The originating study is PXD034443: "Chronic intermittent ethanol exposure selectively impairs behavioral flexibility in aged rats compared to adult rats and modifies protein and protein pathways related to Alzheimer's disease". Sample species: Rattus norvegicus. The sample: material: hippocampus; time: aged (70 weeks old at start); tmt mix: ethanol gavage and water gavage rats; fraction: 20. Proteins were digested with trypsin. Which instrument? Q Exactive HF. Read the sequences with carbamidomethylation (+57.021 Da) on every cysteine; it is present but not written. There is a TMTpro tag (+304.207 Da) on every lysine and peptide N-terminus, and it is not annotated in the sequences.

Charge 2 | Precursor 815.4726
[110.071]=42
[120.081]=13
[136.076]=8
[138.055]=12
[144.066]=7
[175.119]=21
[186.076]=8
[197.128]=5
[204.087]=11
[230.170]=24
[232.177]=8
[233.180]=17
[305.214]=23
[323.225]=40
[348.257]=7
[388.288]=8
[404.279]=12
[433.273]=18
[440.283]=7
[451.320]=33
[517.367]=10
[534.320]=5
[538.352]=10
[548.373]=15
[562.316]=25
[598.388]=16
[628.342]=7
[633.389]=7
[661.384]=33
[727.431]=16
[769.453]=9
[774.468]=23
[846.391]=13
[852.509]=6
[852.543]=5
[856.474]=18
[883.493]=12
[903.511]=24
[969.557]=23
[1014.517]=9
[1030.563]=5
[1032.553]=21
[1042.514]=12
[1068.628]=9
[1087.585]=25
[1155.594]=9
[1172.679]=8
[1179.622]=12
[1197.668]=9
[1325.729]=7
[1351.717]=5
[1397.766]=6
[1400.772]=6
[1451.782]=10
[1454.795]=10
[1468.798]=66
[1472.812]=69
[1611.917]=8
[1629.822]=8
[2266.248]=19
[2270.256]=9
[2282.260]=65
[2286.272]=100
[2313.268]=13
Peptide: QEVLEEFK
Conf.: 99%
Alternatives: none close
Precursor mass error: +2.2 ppm | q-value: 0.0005 | Protein match: Phospholipid-transporting ATPase ABCA3 (Abca3, A0A0G2K1Q8) | Position in protein: 1621-1628 | Order not fixed by the main ion series: none
Labelled peaks: [(120.08, "F immonium"), (305.21, "tag ion"), (433.27, "b1"), (451.32, "y1"), (534.32, "a2"), (562.32, "b2"), (598.39, "y2"), (633.39, "a3"), (661.38, "b3"), (727.43, "y3"), (774.47, "b4"), (856.47, "y4"), (903.51, "b5"), (969.56, "y5"), (1032.55, "b6"), (1068.63, "y6"), (1179.62, "b7"), (1197.67, "y7")]